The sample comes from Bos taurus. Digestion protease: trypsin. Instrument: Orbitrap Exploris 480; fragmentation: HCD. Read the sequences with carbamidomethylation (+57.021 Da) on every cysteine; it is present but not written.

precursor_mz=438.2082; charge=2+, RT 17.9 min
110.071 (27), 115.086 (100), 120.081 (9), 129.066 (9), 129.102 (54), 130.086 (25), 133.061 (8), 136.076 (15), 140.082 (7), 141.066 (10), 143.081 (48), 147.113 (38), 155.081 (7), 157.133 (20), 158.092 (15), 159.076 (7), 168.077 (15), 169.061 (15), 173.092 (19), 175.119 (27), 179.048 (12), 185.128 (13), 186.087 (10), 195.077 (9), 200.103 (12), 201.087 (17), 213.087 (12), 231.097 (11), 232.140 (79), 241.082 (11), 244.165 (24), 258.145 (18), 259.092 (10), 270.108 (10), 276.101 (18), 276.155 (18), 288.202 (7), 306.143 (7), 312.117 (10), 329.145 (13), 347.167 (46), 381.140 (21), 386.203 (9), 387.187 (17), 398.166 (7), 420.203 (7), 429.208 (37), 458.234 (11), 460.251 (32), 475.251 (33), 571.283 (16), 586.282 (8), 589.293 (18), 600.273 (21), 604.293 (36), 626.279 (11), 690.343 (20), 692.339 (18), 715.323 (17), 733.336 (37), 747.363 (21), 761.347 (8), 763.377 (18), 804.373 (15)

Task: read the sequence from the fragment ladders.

The precursor m/z of 438.2082 at charge 2+ translates to a neutral mass of 874.402 Da.

Series: y; read from: C-terminus; start: water plus a proton (19.018):
y1 147.113: +128.095 = K
y2 276.155: +129.042 = E
y4 475.251: +199.096 = perhaps A + Q (order unknown)
y5 604.293: +129.042 = E
y6 733.336: +129.043 = E
y7 804.373: +71.037 = A
What is left from the last y ion to MH+: 71.04 = A

From these steps alone: AAEE<gap 199.096>EK.

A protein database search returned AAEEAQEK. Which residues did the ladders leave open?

The gap of 199.096 is AQ, calculated 199.096.
Calculated mass 874.403 Da; observed 874.402 Da.

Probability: 99%
Labelled peaks: y(1) at 147.113; y(2) at 276.155; y(4) at 475.251; y(5) at 604.293; y(6) at 733.336; y(7) at 804.373; b(2) at 143.081; y(1)-18 at 129.102; y(1)-17 at 130.086; y(2)-18 at 258.145; y(3)-18 at 386.203; y(3)-17 at 387.187; y(5)-18 at 586.282; y(6)-18 at 715.323; a(2) at 115.086; int. EAQ at 329.145